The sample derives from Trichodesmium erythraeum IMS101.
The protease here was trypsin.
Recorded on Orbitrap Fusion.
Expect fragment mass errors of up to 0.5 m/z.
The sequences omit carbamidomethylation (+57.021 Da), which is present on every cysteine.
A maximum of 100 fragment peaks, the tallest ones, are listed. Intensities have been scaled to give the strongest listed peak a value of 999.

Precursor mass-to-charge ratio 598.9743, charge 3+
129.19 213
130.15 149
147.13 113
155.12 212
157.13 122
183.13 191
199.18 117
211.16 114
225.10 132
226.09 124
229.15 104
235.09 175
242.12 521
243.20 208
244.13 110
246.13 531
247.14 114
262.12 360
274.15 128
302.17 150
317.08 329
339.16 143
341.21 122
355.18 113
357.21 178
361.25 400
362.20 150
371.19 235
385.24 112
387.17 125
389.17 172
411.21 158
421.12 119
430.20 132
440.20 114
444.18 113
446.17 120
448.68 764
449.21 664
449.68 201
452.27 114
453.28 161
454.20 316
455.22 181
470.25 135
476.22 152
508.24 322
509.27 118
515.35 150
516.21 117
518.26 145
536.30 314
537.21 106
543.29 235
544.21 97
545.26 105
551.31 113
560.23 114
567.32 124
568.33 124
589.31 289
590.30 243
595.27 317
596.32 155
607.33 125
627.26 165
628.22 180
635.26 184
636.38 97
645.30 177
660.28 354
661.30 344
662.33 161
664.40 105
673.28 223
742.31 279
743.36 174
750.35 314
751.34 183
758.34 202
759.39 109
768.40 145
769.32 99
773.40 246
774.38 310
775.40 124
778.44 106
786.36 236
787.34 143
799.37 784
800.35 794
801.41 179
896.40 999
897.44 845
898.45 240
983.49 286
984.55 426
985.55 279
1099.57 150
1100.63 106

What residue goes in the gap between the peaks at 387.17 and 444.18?
Between the peaks lies a gap of 57.01, matching glycine (G), for which the residue mass is 57.02.

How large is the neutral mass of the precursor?
Multiplying (m/z − 1.00728) by 3 gives a neutral mass of 1793.901 Da.

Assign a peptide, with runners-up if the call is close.
LICGVEGGIPGFSFVDK (0.99)

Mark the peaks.
y(1) at 147.13, a(2) at 199.18, y(2) at 262.12, y(3) at 361.25, b(3) at 387.17, b(4) at 444.18, y(8)²⁺ at 448.68, y(4) at 508.24, y(4) isotope at 509.27, b(5) at 543.29, b(5) isotope at 544.21, y(5) at 595.27, y(5) isotope at 596.32, y(6) at 742.31, y(6) isotope at 743.36, b(8) at 786.36, b(8) isotope at 787.34, y(7) at 799.37, y(8) at 896.40

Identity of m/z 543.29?
Peak at m/z 543.29, assigned b(5): the first 5 residues (LICGV), charge 1+.

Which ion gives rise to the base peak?
m/z 896.40 is y(8): the last 8 residues (PGFSFVDK), charge 1+.

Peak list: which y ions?
y1, y2, y3, y4, y5, y6, y7 and y8.